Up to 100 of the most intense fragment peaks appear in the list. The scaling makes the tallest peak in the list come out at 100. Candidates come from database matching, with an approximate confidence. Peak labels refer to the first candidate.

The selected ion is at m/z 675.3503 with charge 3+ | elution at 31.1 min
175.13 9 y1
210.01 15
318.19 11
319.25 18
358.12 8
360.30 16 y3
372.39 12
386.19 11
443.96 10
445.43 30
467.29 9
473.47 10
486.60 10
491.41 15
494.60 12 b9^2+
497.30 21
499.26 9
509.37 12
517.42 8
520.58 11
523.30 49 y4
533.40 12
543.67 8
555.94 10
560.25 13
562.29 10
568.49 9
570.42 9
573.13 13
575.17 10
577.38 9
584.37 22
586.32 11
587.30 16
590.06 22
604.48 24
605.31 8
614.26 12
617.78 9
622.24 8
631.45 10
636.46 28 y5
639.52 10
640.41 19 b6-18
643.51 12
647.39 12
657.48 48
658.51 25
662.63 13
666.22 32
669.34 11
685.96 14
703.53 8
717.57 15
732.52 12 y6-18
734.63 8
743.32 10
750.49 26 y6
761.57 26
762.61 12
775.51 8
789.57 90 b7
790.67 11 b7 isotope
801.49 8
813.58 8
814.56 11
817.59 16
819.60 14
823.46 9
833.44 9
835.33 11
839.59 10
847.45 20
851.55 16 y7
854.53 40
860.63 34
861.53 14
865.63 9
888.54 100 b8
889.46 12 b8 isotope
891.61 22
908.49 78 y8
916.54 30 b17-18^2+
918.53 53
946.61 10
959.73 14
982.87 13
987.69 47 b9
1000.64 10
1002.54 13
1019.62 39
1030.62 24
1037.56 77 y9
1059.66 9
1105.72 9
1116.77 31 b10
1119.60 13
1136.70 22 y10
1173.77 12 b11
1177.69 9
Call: AYARPVMVVEGTNLYGQR
Estimated confidence: very strong
Modified residues: none | Precursor error: -0.9 ppm | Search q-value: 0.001 | Observed mass: 2023.029 Da | Order not fixed by the main ion series: A1-M7, G16-Q17

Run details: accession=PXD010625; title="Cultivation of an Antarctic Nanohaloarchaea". The sample: run type: fraction series; organism: Candidatus Nanohaloarchaeum antarcticus with Halorubrum lacusprofundi (enrichment co-culture); material: cells (whole cell protein extract); extract: SDS-PAGE gel slice, in-gel trypsin digest; fraction: gel slice 175-315 kDa. The proteins were cleaved with trypsin. The measurements were made on Orbitrap Fusion Lumos. Fragment tolerance: 0.5 m/z.